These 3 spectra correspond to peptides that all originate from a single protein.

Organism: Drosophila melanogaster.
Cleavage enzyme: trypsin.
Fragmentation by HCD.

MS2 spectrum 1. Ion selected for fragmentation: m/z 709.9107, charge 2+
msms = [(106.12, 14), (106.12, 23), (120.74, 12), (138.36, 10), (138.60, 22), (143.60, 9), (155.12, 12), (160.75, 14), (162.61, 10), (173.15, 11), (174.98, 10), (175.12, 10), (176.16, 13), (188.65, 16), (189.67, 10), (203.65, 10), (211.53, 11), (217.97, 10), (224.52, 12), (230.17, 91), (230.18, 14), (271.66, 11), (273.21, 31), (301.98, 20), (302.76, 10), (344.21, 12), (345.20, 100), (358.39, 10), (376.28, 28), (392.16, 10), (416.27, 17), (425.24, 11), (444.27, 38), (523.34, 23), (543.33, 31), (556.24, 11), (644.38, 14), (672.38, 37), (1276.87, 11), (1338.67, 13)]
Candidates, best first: {"[TMT6plex]-DVVEIEEK[TMT6plex]": "95%"}
Interpreted peaks: {"230.17": "tag ion", "345.20": "b1", "376.28": "y1", "416.27": "a2", "444.27": "b2", "543.33": "b3", "644.38": "a4", "672.38": "b4"}

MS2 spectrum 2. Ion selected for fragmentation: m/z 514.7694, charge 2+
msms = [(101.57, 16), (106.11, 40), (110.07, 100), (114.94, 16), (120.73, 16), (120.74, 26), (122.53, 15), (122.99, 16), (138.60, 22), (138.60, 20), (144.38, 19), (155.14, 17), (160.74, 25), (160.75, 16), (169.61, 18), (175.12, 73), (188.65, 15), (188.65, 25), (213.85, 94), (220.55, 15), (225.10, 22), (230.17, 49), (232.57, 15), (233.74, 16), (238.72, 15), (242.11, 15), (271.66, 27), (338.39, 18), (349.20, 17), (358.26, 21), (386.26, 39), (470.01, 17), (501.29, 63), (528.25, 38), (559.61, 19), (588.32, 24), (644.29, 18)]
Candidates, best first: {"[TMT6plex]-GVDSHER": "90%"}
Interpreted peaks: {"110.07": "immonium H", "175.12": "y1", "230.17": "tag ion", "358.26": "a2", "386.26": "b2", "501.29": "b3", "528.25": "y4", "588.32": "b4"}

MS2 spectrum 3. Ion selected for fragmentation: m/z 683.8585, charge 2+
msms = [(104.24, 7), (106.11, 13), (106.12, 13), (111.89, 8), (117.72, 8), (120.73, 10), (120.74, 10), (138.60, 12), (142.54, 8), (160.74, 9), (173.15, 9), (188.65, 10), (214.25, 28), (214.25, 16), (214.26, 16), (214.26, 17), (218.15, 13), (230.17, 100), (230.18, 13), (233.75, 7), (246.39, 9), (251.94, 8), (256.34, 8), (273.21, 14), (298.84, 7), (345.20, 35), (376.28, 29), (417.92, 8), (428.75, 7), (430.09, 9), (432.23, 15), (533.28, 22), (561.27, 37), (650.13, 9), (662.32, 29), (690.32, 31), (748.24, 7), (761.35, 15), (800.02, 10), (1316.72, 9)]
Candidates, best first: {"[TMT6plex]-DSEEATEK[TMT6plex]": "99%"}
Interpreted peaks: {"230.17": "tag ion", "345.20": "b1", "376.28": "y1", "432.23": "b2", "533.28": "a3", "561.27": "b3", "662.32": "a4", "690.32": "b4", "761.35": "b5"}

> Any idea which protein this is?
BcDNA.LD26050 (wde, Q7KMH9).

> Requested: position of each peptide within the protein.
DSEEATEK (415-422), DVVEIEEK (521-528), GVDSHER (1403-1409).

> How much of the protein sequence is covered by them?
2% of the protein: 23 of 1420 residues.